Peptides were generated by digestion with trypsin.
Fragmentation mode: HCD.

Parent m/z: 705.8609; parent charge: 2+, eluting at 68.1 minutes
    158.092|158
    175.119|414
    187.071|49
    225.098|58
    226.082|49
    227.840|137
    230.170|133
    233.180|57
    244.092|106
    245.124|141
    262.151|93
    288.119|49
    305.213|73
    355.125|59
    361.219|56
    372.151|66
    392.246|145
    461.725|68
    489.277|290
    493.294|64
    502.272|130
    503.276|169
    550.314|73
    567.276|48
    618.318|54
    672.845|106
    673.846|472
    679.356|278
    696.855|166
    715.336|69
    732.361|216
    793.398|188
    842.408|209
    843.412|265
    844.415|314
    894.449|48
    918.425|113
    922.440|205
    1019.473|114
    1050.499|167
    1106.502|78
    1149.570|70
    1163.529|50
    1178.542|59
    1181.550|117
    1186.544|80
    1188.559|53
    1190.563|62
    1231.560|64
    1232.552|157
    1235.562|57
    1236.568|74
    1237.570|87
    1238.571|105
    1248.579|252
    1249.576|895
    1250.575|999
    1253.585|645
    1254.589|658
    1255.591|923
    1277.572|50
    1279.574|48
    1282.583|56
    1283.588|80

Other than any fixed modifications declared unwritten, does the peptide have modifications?
Yes, it carries a TMTpro tag on the N-terminus.

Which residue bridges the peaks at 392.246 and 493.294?
For a gap of 101.048, the match is threonine (T), with residue mass 101.048.

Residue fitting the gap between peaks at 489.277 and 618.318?
They sit 129.041 apart, and that matches glutamate (E) (residue mass 129.043).

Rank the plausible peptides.
[+304.2071]-STGENEQVSR
Certainty: very strong

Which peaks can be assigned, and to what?
m/z 175.119: y1
m/z 262.151: y2
m/z 361.219: y3
m/z 489.277: y4
m/z 618.318: y5
m/z 732.361: y6
m/z 918.425: y8
m/z 1019.473: y9
m/z 392.246: b1
m/z 493.294: b2
m/z 550.314: b3
m/z 679.356: b4
m/z 793.398: b5
m/z 922.440: b6
m/z 1050.499: b7
m/z 1149.570: b8
m/z 158.092: y1-NH3
m/z 245.124: y2-NH3
m/z 715.336: y6-NH3
m/z 894.449: a6
m/z 696.855: prec-H2O++
m/z 288.119: internal TGE
m/z 372.151: internal NEQ
m/z 305.213: intact tag

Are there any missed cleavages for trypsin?
No site was missed.

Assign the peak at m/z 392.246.
m/z 392.246 is assigned as b1, that is, the first residue (S), charge 1+.

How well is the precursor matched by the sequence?
Calculated m/z 705.8608 implies an error of +0.1 ppm.

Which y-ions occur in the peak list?
y1, y2, y3, y4, y5, y6, y8 and y9.